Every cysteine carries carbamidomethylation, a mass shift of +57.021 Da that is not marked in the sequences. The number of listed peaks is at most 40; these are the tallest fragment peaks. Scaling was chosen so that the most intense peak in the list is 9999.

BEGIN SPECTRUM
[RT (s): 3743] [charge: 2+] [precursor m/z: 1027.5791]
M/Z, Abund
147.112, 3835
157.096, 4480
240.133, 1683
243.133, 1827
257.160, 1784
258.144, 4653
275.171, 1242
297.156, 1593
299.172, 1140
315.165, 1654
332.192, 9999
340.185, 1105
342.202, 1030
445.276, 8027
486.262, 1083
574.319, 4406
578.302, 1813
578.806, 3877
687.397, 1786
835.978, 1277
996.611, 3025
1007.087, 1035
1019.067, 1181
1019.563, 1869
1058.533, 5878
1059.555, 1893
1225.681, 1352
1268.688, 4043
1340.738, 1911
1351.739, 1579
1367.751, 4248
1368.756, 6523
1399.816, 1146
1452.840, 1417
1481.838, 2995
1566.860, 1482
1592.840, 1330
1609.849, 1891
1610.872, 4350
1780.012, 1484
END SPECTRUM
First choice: (carb)-IIDTSLTRDPLVIELGQK
Match probability: 0.99
Mods: carbamylation on the N-terminus
Theoretical neutral mass: 2053.1419 Da
Mass error: +0.8 ppm
Share of listed intensity explained: 74%
Protein: Peptidyl-prolyl cis-trans isomerase FKBP11 (FKBP11, Q9NYL4)
Protein's organism: Homo sapiens
Matched peaks: y1 147.112; y2 275.171; y3 332.192; y4 445.276; y5 574.319; y6 687.397; y9 996.611; b1 157.096; b4 486.262; b9 1058.533; b10++ 578.302; b11 1268.688; b12 1367.751; b14 1609.849; y2-H2O 257.160; y2-NH3 258.144; y3-NH3 315.165; y12-NH3 1351.739; b14-NH3 1592.840; parent-NH3++ 1019.067; int. IE 243.133; int. LGQ 299.172; int. VIE 342.202; parent-NH3++ M+1 1019.563; b12 M+1 1368.756

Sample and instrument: The material is from Homo sapiens. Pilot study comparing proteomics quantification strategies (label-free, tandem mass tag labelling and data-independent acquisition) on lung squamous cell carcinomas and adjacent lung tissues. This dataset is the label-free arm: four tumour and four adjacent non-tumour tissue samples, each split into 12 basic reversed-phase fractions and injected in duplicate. Experimental condition: material: lung tissue; clinical group: lung squamous cell carcinoma tumor; method: label-free LC-MS/MS, Q Exactive, basic reversed-phase fractionation; fraction: bRPLC fraction 04. Enzyme used for proteolysis: trypsin. Fragmentation | HCD.